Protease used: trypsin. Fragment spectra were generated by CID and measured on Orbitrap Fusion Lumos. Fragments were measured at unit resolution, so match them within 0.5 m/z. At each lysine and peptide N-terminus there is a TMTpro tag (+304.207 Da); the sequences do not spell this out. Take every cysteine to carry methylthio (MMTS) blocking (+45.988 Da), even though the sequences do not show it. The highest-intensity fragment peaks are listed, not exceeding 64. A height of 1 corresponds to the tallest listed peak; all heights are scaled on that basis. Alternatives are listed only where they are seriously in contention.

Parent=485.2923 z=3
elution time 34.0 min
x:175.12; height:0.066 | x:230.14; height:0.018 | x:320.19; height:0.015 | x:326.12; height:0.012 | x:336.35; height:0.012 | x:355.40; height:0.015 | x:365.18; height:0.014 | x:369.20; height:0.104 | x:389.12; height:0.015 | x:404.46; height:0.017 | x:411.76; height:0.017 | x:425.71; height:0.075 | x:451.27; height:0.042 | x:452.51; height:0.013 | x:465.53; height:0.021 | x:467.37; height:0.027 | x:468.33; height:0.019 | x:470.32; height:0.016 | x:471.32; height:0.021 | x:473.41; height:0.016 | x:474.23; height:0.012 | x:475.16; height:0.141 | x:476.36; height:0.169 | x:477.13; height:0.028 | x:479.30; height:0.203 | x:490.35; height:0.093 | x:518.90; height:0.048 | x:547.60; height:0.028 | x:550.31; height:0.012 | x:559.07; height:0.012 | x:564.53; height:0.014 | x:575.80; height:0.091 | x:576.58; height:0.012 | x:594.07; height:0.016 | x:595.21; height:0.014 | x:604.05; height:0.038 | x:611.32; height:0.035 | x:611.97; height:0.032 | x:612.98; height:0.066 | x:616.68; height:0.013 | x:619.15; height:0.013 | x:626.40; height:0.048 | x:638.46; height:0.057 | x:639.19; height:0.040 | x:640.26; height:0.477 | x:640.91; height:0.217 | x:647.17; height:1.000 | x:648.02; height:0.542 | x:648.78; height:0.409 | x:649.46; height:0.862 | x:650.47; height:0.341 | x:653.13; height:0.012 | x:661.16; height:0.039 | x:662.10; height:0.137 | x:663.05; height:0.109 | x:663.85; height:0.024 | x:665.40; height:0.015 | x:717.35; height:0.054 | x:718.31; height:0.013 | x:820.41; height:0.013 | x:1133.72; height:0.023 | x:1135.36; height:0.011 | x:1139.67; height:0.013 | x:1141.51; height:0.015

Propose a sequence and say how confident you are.
KLEGGGER (near certain)

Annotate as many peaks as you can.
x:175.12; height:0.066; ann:y_1 | x:230.14; height:0.018; ann:n/a | x:320.19; height:0.015; ann:n/a | x:326.12; height:0.012; ann:n/a | x:336.35; height:0.012; ann:n/a | x:355.40; height:0.015; ann:n/a | x:365.18; height:0.014; ann:n/a | x:369.20; height:0.104; ann:b_1^2 | x:389.12; height:0.015; ann:n/a | x:404.46; height:0.017; ann:n/a | x:411.76; height:0.017; ann:n/a | x:425.71; height:0.075; ann:b_2^2 | x:451.27; height:0.042; ann:n/a | x:452.51; height:0.013; ann:n/a | x:465.53; height:0.021; ann:n/a | x:467.37; height:0.027; ann:n/a | x:468.33; height:0.019; ann:n/a | x:470.32; height:0.016; ann:n/a | x:471.32; height:0.021; ann:n/a | x:473.41; height:0.016; ann:n/a | x:474.23; height:0.012; ann:n/a | x:475.16; height:0.141; ann:y_5 | x:476.36; height:0.169; ann:n/a | x:477.13; height:0.028; ann:n/a | x:479.30; height:0.203; ann:precursor-H2O^3 | x:490.35; height:0.093; ann:b_3^2 | x:518.90; height:0.048; ann:b_4^2 | x:547.60; height:0.028; ann:b_5^2 | x:550.31; height:0.012; ann:n/a | x:559.07; height:0.012; ann:n/a | x:564.53; height:0.014; ann:n/a | x:575.80; height:0.091; ann:b_6^2 | x:576.58; height:0.012; ann:n/a | x:594.07; height:0.016; ann:n/a | x:595.21; height:0.014; ann:n/a | x:604.05; height:0.038; ann:n/a | x:611.32; height:0.035; ann:n/a | x:611.97; height:0.032; ann:n/a | x:612.98; height:0.066; ann:n/a | x:616.68; height:0.013; ann:n/a | x:619.15; height:0.013; ann:n/a | x:626.40; height:0.048; ann:n/a | x:638.46; height:0.057; ann:n/a | x:639.19; height:0.040; ann:n/a | x:640.26; height:0.477; ann:b_7^2 | x:640.91; height:0.217; ann:n/a | x:647.17; height:1.000; ann:n/a | x:648.02; height:0.542; ann:n/a | x:648.78; height:0.409; ann:n/a | x:649.46; height:0.862; ann:n/a | x:650.47; height:0.341; ann:n/a | x:653.13; height:0.012; ann:n/a | x:661.16; height:0.039; ann:n/a | x:662.10; height:0.137; ann:n/a | x:663.05; height:0.109; ann:n/a | x:663.85; height:0.024; ann:n/a | x:665.40; height:0.015; ann:n/a | x:717.35; height:0.054; ann:y_7 | x:718.31; height:0.013; ann:y_7 13C | x:820.41; height:0.013; ann:n/a | x:1133.72; height:0.023; ann:b_6-NH3 | x:1135.36; height:0.011; ann:n/a | x:1139.67; height:0.013; ann:n/a | x:1141.51; height:0.015; ann:n/a